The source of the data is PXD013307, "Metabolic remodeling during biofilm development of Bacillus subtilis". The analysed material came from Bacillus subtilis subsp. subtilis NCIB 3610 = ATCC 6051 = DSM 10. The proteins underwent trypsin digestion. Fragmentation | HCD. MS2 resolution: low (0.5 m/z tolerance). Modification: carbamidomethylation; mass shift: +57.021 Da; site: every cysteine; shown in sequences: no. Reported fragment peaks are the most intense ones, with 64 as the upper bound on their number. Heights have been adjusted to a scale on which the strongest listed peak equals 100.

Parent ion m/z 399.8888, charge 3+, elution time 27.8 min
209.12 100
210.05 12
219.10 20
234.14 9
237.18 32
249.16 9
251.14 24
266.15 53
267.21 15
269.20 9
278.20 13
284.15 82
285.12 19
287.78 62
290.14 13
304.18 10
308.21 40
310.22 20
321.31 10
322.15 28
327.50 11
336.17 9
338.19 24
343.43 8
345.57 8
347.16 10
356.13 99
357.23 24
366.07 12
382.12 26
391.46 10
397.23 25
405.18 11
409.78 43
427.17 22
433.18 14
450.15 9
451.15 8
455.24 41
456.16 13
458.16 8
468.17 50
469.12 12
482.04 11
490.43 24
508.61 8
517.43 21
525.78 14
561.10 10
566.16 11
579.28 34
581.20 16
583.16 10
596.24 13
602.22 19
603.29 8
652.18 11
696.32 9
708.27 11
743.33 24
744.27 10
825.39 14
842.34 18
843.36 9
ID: FAHVFQAIHK
How sure: confident, 99%
Theoretical neutral mass: 1196.6455 Da | Precursor mass error: -0.7 ppm | Bond coverage: 8 of 9 | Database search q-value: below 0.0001 | Measured neutral mass: 1196.645 Da | Order not shown by the fragments: H9-K10
Identified fragments: 356.13 -> b(3), 284.15 -> y(2), 266.15 -> y(2)-H2O, 468.17 -> y(4), 455.24 -> b(4), 397.23 -> y(3), 743.33 -> y(6), 490.43 -> y(8)²⁺, 357.23 -> b(3) isotope, 427.17 -> a(4), 219.10 -> b(2), 602.22 -> b(5), 525.78 -> y(9)²⁺, 596.24 -> y(5), 456.16 -> b(4) isotope, 469.12 -> y(4) isotope, 744.27 -> y(6) isotope, 603.29 -> b(5) isotope